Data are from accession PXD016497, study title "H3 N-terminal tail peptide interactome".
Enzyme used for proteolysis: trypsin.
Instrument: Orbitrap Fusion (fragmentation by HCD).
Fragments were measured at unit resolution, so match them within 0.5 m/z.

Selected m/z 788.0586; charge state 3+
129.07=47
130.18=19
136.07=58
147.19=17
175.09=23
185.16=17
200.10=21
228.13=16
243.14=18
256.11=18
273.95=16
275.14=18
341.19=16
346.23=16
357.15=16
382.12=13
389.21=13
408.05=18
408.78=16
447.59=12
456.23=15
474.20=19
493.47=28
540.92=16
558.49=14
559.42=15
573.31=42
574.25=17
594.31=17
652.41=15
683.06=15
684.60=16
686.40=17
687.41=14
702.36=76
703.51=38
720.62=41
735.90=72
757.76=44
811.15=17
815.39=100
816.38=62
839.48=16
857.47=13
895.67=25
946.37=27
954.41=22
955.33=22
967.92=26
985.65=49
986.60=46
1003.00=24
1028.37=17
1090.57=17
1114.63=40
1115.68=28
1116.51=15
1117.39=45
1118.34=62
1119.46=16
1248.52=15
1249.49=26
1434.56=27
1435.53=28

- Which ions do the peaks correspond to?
  147.19,y1
275.14,y2
346.23,y3
474.20,y4
573.31,y5
702.36,y6
815.39,y7
985.65,y9
493.47,y9 2+
1114.63,y10
946.37,y16 2+
1003.00,y17 2+
129.07,b2
839.48,b8
954.41,b9
559.42,b10 2+
1248.52,b11
1434.56,b13
456.23,y4-H2O
341.19,b4-H2O
895.67,y15 2+ or b16 2+
1117.39,b10 or y19 2+
136.07,Imm-Y
574.25,y5 iso1
703.51,y6 iso1
816.38,y7 iso1
1115.68,y10 iso1
1435.53,b13 iso1

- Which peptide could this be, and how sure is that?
  GATELTHEDYMEGILEVQAKK, 99%

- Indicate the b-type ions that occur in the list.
  b2, b8, b9, b10, b11 and b13.

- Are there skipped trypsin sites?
  1 altogether: after K20.

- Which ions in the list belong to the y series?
  y1, y2, y3, y4, y5, y6, y7, y9, y10, y16 and y17.

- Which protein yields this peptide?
  26S proteasome regulatory subunit 6A-A (psmc3-a, O42587), residues 395 to 415 (other genes whose proteins hold it: 2).